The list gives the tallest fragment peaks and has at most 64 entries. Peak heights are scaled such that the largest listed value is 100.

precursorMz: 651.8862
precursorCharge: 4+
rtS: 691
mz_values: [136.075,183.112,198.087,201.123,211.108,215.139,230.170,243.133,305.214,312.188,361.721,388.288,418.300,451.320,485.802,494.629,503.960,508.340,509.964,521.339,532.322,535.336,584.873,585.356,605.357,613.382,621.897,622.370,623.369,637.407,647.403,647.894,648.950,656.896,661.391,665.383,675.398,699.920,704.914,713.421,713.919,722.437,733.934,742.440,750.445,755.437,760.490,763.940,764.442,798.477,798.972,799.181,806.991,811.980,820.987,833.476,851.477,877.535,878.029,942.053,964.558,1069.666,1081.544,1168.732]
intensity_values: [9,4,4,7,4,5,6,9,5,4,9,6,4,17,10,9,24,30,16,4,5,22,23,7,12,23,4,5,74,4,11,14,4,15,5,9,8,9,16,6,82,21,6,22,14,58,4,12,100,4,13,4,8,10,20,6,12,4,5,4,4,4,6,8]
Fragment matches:
y1+: 451.320
y2+: 508.340
y3+: 623.369
y3++: 312.188
y4+: 722.437
y4++: 361.721
y5+: 851.477
y6+: 964.558
b6++: 485.802
b7+: 1069.666
b7++: 535.336
b8+: 1168.732
b8++: 584.873
b9++: 613.382
b10++: 656.896
b11++: 713.919
b12++: 764.442
b13++: 820.987
b14++: 877.535
b15++: 942.053
y3-H2O+: 605.357
y5-H2O+: 833.476
b10-H2O++: 647.894
b11-H2O++: 704.914
b12-H2O++: 755.437
b13-H2O++: 811.980
int(TI): 215.139
int(IE): 243.133
tag ion: 305.214
b14++ iso1: 878.029
Call: [+304.2071]-DRLPLAVVGSNTIIEVN[+0.9840]GK[+304.2071]
ID confidence: firm
Close rivals: none close
PTMs: a TMTpro tag on the N-terminus, deamidation on N17 and a TMTpro tag on K19
Precursor error: +0.5 ppm
Matched intensity: 70%
Bond coverage: 13 of 18
Protein's organism: Homo sapiens
Precursor neutral mass: 2603.516 Da
Residues whose order the peaks leave open: D1-A6

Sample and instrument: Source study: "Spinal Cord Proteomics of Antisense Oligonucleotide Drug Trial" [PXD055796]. Derived from Homo sapiens. Experimental condition: run type: fraction series; material: spinal cord tissue; extract: high-pH reversed-phase peptide fraction; fraction: 06. Digested with trypsin. Data were collected with HCD fragmentation on Orbitrap Astral.